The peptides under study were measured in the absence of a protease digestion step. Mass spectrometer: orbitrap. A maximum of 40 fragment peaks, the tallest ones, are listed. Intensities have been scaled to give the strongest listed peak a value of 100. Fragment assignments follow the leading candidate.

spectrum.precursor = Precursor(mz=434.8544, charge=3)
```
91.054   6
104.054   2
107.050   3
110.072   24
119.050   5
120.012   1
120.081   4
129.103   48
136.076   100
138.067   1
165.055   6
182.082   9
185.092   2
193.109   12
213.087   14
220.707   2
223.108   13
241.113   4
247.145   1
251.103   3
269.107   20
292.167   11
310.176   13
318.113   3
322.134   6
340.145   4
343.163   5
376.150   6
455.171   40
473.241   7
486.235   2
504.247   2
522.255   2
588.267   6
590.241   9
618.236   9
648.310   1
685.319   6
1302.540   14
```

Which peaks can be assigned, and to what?
182.08 y1; 310.18 y2; 473.24 y3; 588.27 y4; 685.32 y5; 343.16 y5++; 269.11 b2; 340.15 b3; 455.17 b4; 618.24 b5; 292.17 y2-H2O; 322.13 b3-H2O; 241.11 a2; 590.24 a5; 1302.54 precursor; 185.09 int PD-CO; 213.09 int PD; 318.11 int MAD; 376.15 int DYP; 504.25 int PDYK; 104.05 M immonium; 110.07 H immonium; 136.08 Y immonium

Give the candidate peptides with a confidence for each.
HMADYPDYKY 99%

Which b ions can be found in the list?
b2, b3, b4 and b5.